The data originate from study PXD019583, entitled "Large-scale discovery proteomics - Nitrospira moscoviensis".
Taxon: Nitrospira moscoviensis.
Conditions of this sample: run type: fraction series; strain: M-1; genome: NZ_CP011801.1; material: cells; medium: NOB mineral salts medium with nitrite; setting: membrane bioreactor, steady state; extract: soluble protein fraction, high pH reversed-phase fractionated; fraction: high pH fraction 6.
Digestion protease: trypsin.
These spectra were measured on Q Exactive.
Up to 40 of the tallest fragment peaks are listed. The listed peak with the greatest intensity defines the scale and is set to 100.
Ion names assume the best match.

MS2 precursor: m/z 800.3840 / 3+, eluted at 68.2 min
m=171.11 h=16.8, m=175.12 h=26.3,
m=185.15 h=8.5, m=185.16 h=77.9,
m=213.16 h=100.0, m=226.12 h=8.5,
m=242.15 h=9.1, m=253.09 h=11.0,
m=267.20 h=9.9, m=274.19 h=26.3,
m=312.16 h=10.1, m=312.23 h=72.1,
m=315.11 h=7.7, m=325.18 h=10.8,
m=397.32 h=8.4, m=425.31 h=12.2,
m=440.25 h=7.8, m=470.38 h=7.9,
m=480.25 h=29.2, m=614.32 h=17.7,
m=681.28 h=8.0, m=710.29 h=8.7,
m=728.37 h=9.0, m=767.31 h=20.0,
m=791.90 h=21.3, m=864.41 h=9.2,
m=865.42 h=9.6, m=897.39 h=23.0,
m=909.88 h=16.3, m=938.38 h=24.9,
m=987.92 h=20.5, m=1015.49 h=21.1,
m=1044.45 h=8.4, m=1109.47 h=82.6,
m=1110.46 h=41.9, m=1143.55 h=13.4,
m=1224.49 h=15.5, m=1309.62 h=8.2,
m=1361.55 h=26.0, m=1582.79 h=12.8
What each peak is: y1 +R 175.12; y4 +YAA 480.25; y8 897.39; y10 +PD 1109.47; y11 +D 1224.49; y12 +H 1361.55; y12 2+ 681.28; y16 2+ 909.88; y17 2+ +G 938.38; y18 2+ +V 987.92; y19 2+ +I 1044.45; y21 2+ +VV 1143.55; b2 +LV 213.16; b3 +V 312.23; b4 +I 425.31; a2 185.16; a4 397.32; int(HD) 253.09; int(GPC[+57.0215]) 315.11; int(PC[+57.0215]SIHD) 710.29
Sequence: LVVIVGPC[+57.0215]SIHDPDAAC[+57.0215]DYAAR
Assignment confidence: confident
Other contenders: n/a
Modifications: carbamidomethylation on C8 and carbamidomethylation on C17 | Theoretical neutral mass: 2398.1410 Da | Mass error: -4.5 ppm | Intensity explained: 67% | Backbone bonds with an ion: 12 of 21 | From protein: Phospho-2-dehydro-3-deoxyheptonate aldolase (aroF, A0A0K2GFW6) | Position in protein: 55-76 | Species: Nitrospira moscoviensis | Precursor neutral mass: 2398.130 Da | Order not shown by the fragments: P7-I10, P13-D14, A15-D18, Y19-A21
Probable second peptide in the scan: GLATVTYLPVDKQGMVNPQDVR (3+, m/z 801.09): b2 171.11; b3 242.15; y2 274.19; y5 614.32; y9 1015.49; y14 1582.79